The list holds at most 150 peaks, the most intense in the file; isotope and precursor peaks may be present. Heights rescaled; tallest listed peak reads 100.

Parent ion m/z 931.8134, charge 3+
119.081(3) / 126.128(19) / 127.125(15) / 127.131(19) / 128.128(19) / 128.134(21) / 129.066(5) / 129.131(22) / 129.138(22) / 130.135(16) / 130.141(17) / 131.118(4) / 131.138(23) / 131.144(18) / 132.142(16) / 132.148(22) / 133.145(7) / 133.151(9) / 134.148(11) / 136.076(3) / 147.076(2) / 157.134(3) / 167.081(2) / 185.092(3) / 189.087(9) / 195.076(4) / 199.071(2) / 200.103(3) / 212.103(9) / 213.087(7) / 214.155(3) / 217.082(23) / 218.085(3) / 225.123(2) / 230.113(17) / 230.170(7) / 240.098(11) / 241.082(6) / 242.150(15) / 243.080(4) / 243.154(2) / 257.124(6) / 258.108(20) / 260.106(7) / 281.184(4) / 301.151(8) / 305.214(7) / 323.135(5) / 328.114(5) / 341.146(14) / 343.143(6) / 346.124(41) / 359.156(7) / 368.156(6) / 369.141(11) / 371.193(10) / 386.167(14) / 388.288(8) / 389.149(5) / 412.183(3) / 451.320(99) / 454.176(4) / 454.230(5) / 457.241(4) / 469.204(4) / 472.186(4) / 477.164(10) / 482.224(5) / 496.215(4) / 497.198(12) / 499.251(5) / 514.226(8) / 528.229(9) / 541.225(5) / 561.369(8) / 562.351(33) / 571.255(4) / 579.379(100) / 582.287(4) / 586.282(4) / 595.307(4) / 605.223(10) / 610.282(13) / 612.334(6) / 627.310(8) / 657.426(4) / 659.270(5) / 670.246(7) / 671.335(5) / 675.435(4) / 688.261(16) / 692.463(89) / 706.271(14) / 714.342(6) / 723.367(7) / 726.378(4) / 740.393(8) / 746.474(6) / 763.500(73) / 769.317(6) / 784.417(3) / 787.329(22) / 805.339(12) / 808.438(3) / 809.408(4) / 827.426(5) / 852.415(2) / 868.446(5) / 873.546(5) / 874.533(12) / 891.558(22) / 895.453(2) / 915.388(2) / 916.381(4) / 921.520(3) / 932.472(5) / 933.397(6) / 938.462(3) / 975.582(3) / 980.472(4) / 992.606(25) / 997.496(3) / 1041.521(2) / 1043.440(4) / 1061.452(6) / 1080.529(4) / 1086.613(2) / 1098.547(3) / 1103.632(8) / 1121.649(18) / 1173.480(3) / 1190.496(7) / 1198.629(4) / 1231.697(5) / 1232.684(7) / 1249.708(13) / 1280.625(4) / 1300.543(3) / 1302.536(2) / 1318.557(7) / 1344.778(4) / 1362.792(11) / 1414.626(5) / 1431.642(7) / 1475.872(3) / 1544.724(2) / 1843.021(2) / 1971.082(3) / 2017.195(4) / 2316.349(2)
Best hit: SEEMQTVQQEQILQETQALQK(tmtpro)
Est. probability: 99%
Modified residues: a TMTpro tag on K21 | Elemental formula: C111[13C]7H198N30[15N]2O43S | Calculated monoisotopic mass: 2792.4187 Da | Precursor mass error: -0.1 ppm | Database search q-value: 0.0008 | Protein match: Plectin (Plec, P30427) | Location: 2613-2633 | Measured neutral mass: 2792.418 Da
Identified fragments: 451.320 -> y1 | 579.379 -> y2 | 692.463 -> y3 | 763.500 -> y4 | 891.558 -> y5 | 992.606 -> y6 | 1121.649 -> y7 | 1249.708 -> y8 | 1362.792 -> y9 | 1475.872 -> y10 | 217.082 -> b2 | 346.124 -> b3 | 477.164 -> b4 | 605.223 -> b5 | 706.271 -> b6 | 805.339 -> b7 | 1061.452 -> b9 | 1190.496 -> b10 | 1318.557 -> b11 | 1431.642 -> b12 | 1544.724 -> b13 | 561.369 -> y2-18 | 562.351 -> y2-17 | 675.435 -> y3-17 | 746.474 -> y4-17 | 874.533 -> y5-17 | 975.582 -> y6-17 | 1103.632 -> y7-18 | 1231.697 -> y8-18 | 1232.684 -> y8-17 | 1344.778 -> y9-18 | 1843.021 -> y13-18 | 1971.082 -> y14-18 | 199.071 -> b2-18 | 328.114 -> b3-18 | 688.261 -> b6-18 | 787.329 -> b7-18 | 915.388 -> b8-18 | 1043.440 -> b9-18 | 1173.480 -> b10-17 | 1300.543 -> b11-18 | 1414.626 -> b12-17 | 189.087 -> a2 | 200.103 -> int(QA) | 212.103 -> int(QT-18) | 214.155 -> int(QI-28) | 230.113 -> int(QT) | 240.098 -> int(QE-18) | 242.150 -> int(QI) | 257.124 -> int(QQ) | 258.108 -> int(QE) | 260.106 -> int(MQ) | 301.151 -> int(TQA) | 341.146 -> int(QET-18) | 359.156 -> int(QET) | 368.156 -> int(QQE-18) | 371.193 -> int(EQI) | 386.167 -> int(QQE) | 389.149 -> int(EMQ) | 457.241 -> int(QTVQ) | 499.251 -> int(QEQI) | 514.226 -> int(QQEQ) | 305.214 -> tag ion | 126.128 -> reporter | 127.125 -> reporter | 127.131 -> reporter | 128.128 -> reporter | 128.134 -> reporter | 129.131 -> reporter | 129.138 -> reporter | 130.135 -> reporter | 130.141 -> reporter | 131.138 -> reporter | 131.144 -> reporter | 132.142 -> reporter | 132.148 -> reporter | 133.145 -> reporter | 133.151 -> reporter | 134.148 -> reporter | 218.085 -> b2 M+1 | 243.154 -> int(QI) M+1

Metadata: Species: Rattus norvegicus. Cleaved with trypsin. MS used: Q Exactive HF.